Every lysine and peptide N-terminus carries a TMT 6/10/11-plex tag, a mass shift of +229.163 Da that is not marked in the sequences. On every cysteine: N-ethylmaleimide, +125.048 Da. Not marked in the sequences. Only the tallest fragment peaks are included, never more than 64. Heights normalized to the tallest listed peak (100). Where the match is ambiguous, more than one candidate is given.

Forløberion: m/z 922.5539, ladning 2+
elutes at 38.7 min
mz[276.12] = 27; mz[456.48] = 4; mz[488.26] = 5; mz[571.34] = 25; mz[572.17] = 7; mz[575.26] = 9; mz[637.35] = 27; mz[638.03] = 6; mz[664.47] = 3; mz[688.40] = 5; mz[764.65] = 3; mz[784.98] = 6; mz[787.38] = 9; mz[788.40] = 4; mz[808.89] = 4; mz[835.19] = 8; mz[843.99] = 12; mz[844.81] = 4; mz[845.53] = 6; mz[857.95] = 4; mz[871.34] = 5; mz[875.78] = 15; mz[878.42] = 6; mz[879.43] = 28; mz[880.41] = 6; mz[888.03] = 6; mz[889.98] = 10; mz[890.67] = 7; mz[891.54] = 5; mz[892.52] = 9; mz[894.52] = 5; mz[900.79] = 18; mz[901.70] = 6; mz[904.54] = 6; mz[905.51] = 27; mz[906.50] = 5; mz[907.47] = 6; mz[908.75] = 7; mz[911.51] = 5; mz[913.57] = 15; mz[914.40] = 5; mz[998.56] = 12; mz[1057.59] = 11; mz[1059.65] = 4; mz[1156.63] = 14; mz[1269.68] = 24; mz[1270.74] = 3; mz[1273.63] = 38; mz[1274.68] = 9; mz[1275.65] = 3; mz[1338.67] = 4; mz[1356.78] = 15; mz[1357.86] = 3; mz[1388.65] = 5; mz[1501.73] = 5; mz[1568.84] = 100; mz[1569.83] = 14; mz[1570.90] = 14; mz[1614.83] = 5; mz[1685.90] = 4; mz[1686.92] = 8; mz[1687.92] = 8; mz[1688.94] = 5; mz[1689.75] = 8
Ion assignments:
  276.12 y2
  488.26 y4
  571.34 b3
  572.17 b3 iso1
  575.26 y5
  637.35 y9²⁺
  688.40 y6
  787.38 y7
  788.40 y7 iso1
  911.51 b4-NH3
  913.57 parent-H2O²⁺
  1057.59 b5
  1156.63 b6
  1269.68 b7
  1270.74 b7 iso1
  1273.63 y9
  1274.68 y9 iso1
  1338.67 b8-H2O
  1356.78 b8
  1357.86 b8 iso1
  1388.65 y10
  1501.73 y11
  1568.84 b10
  1569.83 b10 iso1
Best candidate: LIDKEVISPDTR, 0.99
Modifications: only the fixed ones | Chemical formula: C76[13C]8H144N18[15N]2O25 | Matched intensity: 55% | Cleavages seen: 8 of 11 | Taxon: Mus musculus | Order not fixed by the main ion series: K4-E5, P9-D10, T11-R12

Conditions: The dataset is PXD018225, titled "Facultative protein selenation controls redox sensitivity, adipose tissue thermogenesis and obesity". Organism(s): Mus musculus. Enzyme: trypsin. The instrument in this experiment was LTQ Orbitrap Velos; ions were fragmented by CID. Low-resolution MS/MS; allow 0.5 m/z on fragment masses.